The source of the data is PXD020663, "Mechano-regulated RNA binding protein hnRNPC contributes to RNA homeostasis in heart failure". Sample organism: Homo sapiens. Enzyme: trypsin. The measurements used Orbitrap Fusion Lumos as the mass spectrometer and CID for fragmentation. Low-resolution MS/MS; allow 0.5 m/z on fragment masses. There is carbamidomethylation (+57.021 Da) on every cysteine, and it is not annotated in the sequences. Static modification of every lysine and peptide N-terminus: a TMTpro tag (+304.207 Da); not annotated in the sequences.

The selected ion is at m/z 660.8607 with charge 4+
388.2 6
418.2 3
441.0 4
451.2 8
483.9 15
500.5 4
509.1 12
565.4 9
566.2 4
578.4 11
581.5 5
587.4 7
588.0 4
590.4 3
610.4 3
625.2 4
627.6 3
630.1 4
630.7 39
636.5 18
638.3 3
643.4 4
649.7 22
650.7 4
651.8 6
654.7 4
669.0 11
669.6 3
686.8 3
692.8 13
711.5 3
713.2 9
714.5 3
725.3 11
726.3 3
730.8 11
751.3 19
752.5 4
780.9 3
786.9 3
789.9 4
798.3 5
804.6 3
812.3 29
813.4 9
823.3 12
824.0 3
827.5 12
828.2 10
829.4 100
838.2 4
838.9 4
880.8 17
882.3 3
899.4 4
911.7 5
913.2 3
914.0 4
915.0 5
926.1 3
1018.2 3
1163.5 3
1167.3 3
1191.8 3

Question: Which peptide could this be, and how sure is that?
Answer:
- GFGFVSYEKHEDANK: 99%

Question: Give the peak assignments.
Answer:
mz,ion
451.2,y1
483.9,y7+++
509.1,b2 or y6++
565.4,y2
630.7,b11+++
636.5,y3
669.0,b12+++
713.2,b4
725.3,y7++
730.8,b14+++
751.3,y4
752.5,y4 isotope
789.9,y8++
812.3,b5 or b9++
880.8,b10++
899.4,b6
915.0,y10++

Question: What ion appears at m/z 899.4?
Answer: For m/z 899.4, the assignment is b6: the first 6 residues (GFGFVS), charge 1+.

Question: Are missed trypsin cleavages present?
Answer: 1, located after K9.